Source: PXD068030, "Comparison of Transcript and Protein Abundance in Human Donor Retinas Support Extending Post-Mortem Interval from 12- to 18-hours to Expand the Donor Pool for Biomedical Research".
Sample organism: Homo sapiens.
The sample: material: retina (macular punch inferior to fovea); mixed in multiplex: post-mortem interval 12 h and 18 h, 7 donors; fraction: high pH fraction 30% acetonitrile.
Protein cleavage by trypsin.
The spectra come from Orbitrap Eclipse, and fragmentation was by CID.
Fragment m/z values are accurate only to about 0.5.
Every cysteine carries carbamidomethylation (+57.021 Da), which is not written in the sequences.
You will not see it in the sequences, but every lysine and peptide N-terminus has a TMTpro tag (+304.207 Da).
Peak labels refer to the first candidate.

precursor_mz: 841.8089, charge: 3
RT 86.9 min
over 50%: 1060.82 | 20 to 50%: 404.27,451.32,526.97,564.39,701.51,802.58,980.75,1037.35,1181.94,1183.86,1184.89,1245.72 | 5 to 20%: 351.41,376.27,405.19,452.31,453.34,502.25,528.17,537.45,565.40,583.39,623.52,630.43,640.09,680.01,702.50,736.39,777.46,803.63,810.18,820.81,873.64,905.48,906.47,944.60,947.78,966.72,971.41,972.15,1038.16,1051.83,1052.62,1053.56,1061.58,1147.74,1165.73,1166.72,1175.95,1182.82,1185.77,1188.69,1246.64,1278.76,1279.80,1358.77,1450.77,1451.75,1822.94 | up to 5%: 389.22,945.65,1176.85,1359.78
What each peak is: y1 (451.32) | y2 (564.39) | y3 (701.51) | y3++ (351.41) | y4 (802.58) | y5 (873.64) | y6 (944.60) | y7++ (537.45) | y8 (1188.69) | y9 (1245.72) | y9++ (623.52) | y10 (1358.77) | y10++ (680.01) | y11++ (736.39) | y12++ (810.18) | y14++ (947.78) | y16++ (1060.82) | b1 (404.27) | b3 (630.43) | b4 (777.46) | b4++ (389.22) | b5 (905.48) | b5++ (453.34) | b6 (1052.62) | b6++ (526.97) | b7 (1165.73) | b8 (1278.76) | b8++ (640.09) | b10 (1450.77) | b14 (1822.94) | b15++ (980.75) | b16++ (1037.35) | y16-H2O++ (1051.83) | b7-H2O (1147.74) | a1 (376.27) | b7++ or y13+++ (583.39) | b1 iso1 (405.19) | y1 iso1 (452.31) | y2 iso1 (565.40) | y3 iso1 (702.50) | y4 iso1 (803.63) | b5 iso1 (906.47) | y6 iso1 (945.65) | b6 iso1 (1053.56) | b7 iso1 (1166.72) | y9 iso1 (1246.64) | b8 iso1 (1279.80) | y10 iso1 (1359.78) | b10 iso1 (1451.75)
Proposed sequence: VPEFQFLIGDEAATHLK, near certain
PTMs: only the fixed ones
Elemental formula: C105[13C]14H185N23[15N]4O32
Theoretical neutral mass: 2522.4030 Da
Precursor mass error: +0.7 ppm
Backbone bonds with an ion: 15 of 16
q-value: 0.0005
Protein match: Mannose-6-phosphate isomerase (MPI, P34949)
Location: 164-180
Taxon: Homo sapiens
Order taken from the database: P2-E3